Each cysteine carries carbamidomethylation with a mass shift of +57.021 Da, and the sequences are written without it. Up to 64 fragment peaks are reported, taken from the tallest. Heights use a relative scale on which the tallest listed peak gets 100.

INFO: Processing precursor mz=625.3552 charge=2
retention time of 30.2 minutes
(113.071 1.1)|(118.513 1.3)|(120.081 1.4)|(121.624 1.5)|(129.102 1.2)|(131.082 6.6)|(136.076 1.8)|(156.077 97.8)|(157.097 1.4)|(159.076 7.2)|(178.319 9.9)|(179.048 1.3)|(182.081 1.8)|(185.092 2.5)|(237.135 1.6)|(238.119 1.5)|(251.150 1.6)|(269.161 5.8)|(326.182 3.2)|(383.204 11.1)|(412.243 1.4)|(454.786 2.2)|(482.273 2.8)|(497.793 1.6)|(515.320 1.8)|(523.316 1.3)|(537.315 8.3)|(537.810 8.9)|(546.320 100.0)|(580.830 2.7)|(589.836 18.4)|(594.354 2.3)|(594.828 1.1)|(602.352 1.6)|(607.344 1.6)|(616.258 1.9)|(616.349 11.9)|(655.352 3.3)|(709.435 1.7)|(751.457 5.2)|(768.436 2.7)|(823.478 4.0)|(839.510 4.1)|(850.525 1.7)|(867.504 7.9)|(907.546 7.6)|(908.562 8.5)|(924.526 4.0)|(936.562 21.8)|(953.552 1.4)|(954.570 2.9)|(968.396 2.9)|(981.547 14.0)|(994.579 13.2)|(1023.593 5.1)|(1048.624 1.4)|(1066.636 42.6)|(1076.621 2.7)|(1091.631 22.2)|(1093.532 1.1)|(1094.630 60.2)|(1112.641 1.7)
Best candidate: ASPSGVRLVGGLH (prob. 0.99)
Elemental formula: C54H92N18O16
Calculated monoisotopic mass: 1248.6939 Da
Error: +1.6 ppm
Protein's organism: Homo sapiens
Stretches of unproven order: none
Marked peaks:
129.102 internal GV-CO
131.082 a2
156.077 y1
157.097 internal GV
159.076 b2
185.092 internal SP
238.119 b3-H2O
251.150 y2-H2O
269.161 y2
326.182 y3
383.204 y4
482.273 y5
497.793 y10++
537.315 y11-H2O++
537.810 y11-NH3++
546.320 y11++
580.830 y12-H2O++
589.836 y12++
616.349 prec-H2O++
655.352 b7
751.457 y7
768.436 b8
839.510 a9
850.525 y8
867.504 b9
907.546 y9
924.526 b10
953.552 a11
981.547 b11
994.579 y10
1066.636 a12
1076.621 b12-H2O
1091.631 y11
1094.630 b12

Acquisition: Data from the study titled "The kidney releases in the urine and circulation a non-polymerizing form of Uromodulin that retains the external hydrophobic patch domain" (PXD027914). The sample analysed here came from Homo sapiens. Sample details: method: Orbitrap Fusion Lumos, chymotrypsin digest, EThcD. The digestion used chymotrypsin. Fragmentation | HCD.